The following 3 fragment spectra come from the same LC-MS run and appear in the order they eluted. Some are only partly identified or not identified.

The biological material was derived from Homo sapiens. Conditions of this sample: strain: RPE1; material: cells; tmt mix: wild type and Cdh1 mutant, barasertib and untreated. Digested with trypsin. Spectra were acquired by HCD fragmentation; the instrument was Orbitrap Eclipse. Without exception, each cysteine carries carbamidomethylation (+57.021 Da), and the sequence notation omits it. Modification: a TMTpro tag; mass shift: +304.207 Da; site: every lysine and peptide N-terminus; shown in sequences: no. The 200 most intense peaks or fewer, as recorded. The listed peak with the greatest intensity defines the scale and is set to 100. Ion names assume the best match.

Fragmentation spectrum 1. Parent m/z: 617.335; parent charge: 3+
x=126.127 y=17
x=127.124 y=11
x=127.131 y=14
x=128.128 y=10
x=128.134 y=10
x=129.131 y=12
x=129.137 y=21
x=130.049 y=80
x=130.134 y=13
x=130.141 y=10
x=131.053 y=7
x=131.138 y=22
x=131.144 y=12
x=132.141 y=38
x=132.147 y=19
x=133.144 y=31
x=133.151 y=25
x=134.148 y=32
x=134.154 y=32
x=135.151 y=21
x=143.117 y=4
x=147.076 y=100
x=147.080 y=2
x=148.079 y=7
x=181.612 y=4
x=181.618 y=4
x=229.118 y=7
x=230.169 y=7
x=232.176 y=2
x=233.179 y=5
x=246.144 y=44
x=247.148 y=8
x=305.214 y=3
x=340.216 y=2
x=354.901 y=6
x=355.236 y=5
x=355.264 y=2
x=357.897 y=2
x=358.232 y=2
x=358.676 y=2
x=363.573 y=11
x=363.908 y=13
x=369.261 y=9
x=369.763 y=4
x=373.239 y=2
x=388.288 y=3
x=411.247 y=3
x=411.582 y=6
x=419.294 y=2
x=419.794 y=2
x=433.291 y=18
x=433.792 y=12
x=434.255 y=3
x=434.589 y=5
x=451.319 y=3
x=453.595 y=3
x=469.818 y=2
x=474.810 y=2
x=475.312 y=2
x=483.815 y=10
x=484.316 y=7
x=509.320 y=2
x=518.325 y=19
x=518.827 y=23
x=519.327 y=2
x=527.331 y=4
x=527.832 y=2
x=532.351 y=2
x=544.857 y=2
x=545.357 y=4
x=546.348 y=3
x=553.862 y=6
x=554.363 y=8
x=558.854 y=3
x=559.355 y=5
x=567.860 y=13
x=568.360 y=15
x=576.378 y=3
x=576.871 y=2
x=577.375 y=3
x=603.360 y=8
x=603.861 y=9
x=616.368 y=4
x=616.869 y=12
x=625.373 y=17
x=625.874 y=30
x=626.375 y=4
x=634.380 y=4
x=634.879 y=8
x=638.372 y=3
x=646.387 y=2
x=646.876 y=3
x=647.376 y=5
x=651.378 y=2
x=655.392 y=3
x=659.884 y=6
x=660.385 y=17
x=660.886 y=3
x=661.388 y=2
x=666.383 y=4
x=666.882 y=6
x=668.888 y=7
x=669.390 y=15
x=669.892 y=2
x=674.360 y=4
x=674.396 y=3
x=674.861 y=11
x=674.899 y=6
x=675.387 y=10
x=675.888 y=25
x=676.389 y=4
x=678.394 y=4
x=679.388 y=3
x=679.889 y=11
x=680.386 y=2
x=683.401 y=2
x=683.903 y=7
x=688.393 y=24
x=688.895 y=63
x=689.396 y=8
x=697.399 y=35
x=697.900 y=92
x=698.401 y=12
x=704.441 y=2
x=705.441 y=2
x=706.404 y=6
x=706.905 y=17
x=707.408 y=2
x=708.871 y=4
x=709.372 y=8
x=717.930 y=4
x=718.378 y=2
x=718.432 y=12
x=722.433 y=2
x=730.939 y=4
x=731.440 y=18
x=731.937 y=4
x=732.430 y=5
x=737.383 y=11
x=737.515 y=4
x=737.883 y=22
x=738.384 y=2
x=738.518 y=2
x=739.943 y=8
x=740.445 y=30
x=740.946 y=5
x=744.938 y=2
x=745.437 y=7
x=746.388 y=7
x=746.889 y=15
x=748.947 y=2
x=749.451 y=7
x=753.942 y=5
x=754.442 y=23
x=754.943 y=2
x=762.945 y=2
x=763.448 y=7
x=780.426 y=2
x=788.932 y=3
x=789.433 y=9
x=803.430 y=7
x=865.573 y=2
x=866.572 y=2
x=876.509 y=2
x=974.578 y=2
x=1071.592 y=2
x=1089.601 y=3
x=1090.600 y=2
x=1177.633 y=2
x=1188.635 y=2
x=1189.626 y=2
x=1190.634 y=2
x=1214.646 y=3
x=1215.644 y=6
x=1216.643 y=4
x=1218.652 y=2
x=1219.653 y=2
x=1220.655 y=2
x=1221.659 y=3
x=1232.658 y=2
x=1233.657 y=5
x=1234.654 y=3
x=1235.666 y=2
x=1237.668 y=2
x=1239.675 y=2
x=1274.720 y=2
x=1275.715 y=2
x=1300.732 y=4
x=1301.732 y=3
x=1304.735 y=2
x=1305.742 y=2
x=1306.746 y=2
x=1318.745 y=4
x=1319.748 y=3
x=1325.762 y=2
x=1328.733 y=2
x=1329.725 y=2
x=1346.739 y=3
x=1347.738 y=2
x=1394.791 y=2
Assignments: no assignments
Matches: none found

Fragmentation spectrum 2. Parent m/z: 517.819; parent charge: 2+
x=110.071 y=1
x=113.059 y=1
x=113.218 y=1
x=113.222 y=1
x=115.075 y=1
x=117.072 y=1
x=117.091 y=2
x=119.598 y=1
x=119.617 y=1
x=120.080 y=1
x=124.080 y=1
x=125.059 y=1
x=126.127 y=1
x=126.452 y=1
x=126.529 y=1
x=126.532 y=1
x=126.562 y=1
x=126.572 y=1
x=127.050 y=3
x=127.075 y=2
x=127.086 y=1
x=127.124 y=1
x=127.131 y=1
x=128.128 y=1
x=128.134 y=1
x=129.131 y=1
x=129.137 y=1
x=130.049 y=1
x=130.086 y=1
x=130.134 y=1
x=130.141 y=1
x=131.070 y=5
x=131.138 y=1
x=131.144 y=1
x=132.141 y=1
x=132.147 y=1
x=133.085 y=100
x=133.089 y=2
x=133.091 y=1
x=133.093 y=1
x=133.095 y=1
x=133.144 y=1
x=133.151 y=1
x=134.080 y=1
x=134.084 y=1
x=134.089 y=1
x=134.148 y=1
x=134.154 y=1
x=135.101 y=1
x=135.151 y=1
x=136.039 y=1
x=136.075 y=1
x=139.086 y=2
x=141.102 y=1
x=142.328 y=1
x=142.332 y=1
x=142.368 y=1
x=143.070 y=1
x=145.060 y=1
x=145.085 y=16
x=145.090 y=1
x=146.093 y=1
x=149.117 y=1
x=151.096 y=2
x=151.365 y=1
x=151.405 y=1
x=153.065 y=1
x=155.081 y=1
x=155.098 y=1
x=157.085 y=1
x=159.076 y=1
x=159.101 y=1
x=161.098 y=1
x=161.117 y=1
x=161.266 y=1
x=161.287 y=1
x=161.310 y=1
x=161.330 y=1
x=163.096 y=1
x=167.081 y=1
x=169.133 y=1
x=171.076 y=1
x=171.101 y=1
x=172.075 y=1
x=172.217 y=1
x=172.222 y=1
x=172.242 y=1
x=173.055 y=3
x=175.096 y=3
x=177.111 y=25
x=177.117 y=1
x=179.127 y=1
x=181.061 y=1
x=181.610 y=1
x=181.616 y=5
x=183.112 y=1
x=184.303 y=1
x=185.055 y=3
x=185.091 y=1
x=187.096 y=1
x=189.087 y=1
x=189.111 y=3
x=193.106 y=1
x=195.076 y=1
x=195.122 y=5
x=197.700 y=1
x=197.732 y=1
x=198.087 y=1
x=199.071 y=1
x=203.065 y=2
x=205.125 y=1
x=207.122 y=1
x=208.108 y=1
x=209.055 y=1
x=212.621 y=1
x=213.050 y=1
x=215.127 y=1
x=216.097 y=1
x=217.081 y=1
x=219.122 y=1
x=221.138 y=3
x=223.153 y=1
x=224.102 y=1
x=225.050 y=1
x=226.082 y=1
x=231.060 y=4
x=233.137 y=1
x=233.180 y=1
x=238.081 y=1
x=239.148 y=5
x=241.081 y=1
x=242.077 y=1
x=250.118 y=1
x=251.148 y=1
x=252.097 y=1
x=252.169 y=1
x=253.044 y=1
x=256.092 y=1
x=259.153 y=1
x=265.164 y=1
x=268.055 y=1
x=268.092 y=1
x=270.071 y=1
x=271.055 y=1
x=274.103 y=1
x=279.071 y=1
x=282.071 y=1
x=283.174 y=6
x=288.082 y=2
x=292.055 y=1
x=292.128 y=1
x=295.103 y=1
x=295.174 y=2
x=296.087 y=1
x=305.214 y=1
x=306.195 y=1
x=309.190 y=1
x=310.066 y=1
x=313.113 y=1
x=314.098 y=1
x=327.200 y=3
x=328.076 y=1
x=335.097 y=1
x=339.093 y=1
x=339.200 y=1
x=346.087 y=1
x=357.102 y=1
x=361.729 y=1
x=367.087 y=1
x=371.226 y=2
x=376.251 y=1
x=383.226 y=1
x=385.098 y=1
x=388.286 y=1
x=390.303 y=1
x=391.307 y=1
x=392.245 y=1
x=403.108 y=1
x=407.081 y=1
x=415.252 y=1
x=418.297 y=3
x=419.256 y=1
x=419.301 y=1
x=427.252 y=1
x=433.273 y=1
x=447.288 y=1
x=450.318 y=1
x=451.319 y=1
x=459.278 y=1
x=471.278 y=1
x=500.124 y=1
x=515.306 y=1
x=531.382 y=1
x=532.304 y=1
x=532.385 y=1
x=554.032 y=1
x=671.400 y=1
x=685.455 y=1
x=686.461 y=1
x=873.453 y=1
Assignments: no assignments
Matches: unidentified

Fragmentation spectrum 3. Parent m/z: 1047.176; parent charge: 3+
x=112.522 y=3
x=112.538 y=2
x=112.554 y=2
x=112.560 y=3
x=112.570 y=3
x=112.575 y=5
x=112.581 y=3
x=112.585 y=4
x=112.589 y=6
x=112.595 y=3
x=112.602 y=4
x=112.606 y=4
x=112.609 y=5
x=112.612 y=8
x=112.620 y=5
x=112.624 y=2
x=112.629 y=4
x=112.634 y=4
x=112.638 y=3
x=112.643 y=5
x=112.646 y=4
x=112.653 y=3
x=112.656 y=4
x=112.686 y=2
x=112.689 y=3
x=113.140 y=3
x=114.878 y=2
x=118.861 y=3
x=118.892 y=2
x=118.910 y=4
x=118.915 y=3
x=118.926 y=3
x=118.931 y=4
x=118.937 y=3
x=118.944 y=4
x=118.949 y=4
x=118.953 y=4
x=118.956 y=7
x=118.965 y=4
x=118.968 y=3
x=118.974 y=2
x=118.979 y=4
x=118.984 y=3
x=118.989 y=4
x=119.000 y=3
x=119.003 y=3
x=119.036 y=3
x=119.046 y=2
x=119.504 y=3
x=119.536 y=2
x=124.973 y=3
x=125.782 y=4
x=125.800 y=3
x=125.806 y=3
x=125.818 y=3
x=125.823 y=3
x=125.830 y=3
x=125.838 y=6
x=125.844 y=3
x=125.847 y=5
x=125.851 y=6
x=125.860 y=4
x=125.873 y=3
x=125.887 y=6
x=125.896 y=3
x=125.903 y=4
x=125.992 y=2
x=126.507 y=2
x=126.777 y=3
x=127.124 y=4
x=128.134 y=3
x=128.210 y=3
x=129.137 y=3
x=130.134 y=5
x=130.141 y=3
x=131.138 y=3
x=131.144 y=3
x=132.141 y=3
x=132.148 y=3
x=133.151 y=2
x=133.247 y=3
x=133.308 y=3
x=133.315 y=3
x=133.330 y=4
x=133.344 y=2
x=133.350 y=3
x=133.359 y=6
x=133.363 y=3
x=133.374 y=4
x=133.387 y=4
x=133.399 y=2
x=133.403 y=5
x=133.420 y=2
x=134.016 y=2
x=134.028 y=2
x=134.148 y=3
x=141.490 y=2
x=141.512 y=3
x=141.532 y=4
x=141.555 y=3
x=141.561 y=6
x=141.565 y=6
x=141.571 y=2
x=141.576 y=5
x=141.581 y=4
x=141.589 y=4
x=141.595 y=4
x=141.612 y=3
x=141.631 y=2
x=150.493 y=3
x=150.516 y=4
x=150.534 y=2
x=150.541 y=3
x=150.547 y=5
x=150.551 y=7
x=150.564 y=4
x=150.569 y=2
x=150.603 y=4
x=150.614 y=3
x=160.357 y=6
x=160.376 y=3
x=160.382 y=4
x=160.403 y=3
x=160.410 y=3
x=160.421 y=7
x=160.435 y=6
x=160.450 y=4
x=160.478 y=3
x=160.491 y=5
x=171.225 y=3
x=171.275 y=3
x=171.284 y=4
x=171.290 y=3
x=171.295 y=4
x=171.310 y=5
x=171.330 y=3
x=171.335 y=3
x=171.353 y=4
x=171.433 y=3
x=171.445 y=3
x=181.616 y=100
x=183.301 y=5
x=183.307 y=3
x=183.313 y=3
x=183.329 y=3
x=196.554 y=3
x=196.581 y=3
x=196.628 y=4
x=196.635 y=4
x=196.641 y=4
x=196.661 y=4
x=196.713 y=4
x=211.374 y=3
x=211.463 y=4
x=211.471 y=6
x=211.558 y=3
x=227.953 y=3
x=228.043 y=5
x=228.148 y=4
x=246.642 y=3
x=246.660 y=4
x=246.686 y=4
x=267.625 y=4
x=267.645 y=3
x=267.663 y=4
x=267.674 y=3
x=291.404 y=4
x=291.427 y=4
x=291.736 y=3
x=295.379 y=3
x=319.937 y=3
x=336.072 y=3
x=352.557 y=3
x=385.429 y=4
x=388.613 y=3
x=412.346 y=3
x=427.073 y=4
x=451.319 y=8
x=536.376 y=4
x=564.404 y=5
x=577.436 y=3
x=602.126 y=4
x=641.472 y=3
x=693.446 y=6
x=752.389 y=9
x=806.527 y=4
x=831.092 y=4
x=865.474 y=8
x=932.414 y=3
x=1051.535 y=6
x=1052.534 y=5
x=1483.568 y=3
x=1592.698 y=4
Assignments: 451.319 = y1 +K | 564.404 = y2 +L | 693.446 = y3 +E | 806.527 = y4 +L | 752.389 = b4 | 865.474 = b5 +L | 1051.535 = b7 +AD | 127.124 = reporter ion | 128.134 = reporter ion | 129.137 = reporter ion | 130.134 = reporter ion | 130.141 = reporter ion | 131.138 = reporter ion | 131.144 = reporter ion | 132.141 = reporter ion | 132.148 = reporter ion | 133.151 = reporter ion | 134.148 = reporter ion | 1052.534 = b7 iso1
Matches: {"ADFNLADFECEEDPFDNLELK": "85%", "none of these": "15%"}
PTMs: only the fixed ones | Chemical formula: C127[13C]14H209N27[15N]4O47S | Monoisotopic mass: 3138.4989 Da